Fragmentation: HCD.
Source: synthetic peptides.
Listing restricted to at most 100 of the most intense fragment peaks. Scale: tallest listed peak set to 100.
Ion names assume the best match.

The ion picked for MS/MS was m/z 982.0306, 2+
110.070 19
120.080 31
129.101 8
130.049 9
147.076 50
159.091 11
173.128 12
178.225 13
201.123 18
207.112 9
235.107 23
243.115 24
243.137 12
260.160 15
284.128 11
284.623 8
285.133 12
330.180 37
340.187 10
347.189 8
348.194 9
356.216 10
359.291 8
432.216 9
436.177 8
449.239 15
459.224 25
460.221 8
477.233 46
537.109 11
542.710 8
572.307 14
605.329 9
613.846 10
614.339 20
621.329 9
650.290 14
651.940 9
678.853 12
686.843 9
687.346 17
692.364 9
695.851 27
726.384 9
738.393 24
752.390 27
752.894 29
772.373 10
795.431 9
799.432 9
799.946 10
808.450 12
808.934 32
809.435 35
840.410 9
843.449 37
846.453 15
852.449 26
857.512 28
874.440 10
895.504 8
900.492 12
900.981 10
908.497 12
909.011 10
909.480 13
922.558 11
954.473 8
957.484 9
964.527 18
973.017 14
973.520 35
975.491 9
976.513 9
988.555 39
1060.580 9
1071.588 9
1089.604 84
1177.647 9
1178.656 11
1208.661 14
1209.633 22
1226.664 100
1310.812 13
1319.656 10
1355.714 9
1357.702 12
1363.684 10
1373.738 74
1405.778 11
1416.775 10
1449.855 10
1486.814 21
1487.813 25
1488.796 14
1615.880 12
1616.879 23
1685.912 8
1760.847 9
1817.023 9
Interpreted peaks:
y1 +Q 147.08
y2 +L 260.16
y3 +S 347.19
y8 857.51
y9 +M 988.56
y10 +T 1089.60
y11 +H 1226.66
y11++ 613.85
y12 +F 1373.74
y13 +L 1486.81
y14 +E 1615.88
y16++ +SI 908.50
b2 +FS 235.11
b3 +I 348.19
b4 +E 477.23
b7 +LFH 874.44
b8 +T 975.49
b11 +MGR 1319.66
b12++ +A 695.85
b13++ +L 752.39
b14 +L 1616.88
b14++ 808.93
b15++ +S 852.45
y1-NH3 130.05
y2-NH3 243.14
y10-H2O 1071.59
y11-H2O 1208.66
y11-NH3 1209.63
y11-NH3++ 605.33
y12-H2O 1355.71
y12-NH3++ 678.85
y14-H2O++ 799.43
b3-H2O 330.18
b4-H2O 459.22
b5-H2O 572.31
b8-H2O 957.48
b12-H2O++ 686.84
b12-NH3++ 687.35
b15-H2O++ 843.45
b16-NH3++ 900.49
a2 207.11
a4 449.24
a7 846.45
parent-H2O++ 973.02
parent-NH3++ 973.52
int SI-CO 173.13
int SI 201.12
int FH 285.13
int IEL 356.22
H immonium 110.07
F immonium 120.08
b13++ isotope 752.89
b14++ isotope 809.44
y13 isotope 1487.81
Proposed peptides:
- FSIELFHTMGRALLSLQ, probability 99%
Elemental formula: C90H143N23O24S | Explained intensity: 71% | Cleavages seen: 15 of 16 | Order not shown by the fragments: G10-R11